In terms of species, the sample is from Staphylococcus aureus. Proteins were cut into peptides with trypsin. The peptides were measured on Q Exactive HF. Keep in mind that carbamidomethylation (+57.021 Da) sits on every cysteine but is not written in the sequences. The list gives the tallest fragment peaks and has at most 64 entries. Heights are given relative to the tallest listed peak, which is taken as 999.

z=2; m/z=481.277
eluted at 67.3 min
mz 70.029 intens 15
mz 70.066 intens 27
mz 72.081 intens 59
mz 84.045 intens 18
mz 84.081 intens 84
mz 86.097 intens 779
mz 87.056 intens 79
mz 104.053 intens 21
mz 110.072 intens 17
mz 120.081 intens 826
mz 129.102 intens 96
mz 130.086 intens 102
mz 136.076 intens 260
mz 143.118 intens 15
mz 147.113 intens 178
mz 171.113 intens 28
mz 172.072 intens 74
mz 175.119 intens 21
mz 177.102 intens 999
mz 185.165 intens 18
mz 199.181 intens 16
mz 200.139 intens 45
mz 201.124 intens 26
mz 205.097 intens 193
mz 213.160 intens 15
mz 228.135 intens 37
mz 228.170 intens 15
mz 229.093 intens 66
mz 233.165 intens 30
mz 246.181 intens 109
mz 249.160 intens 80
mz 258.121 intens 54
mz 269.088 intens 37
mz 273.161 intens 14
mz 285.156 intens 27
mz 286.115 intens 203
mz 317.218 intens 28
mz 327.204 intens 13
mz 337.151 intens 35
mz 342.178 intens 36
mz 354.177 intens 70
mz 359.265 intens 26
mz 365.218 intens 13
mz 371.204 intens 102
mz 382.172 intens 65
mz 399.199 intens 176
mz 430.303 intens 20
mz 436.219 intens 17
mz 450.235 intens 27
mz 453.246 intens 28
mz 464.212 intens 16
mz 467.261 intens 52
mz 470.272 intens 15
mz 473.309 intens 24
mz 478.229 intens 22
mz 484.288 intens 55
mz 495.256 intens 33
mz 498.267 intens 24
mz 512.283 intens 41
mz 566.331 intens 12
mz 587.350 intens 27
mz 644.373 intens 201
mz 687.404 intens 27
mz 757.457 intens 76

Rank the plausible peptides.
GFLGNNIVK - 0.99

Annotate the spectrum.
  147.113 y1
  246.181 y2
  359.265 y3
  473.309 y4
  587.350 y5
  644.373 y6
  757.457 y7
  205.097 b2
  129.102 y1-18
  130.086 y1-17
  228.170 y2-18
  177.102 a2
  143.118 int LG-28
  171.113 int LG
  172.072 int GN
  185.165 int IV-28
  200.139 int NI-28
  213.160 int IV
  228.135 int NI
  229.093 int NN
  285.156 int LGN
  286.115 int GNN
  327.204 int NIV
  342.178 int NNI
  399.199 int LGNN
  72.081 imm V
  84.081 imm K-17
  86.097 imm L/I
  87.056 imm N
  120.081 imm F

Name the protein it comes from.
Coenzyme A disulfide reductase (cdr, Q99VC0), residues 319 to 327.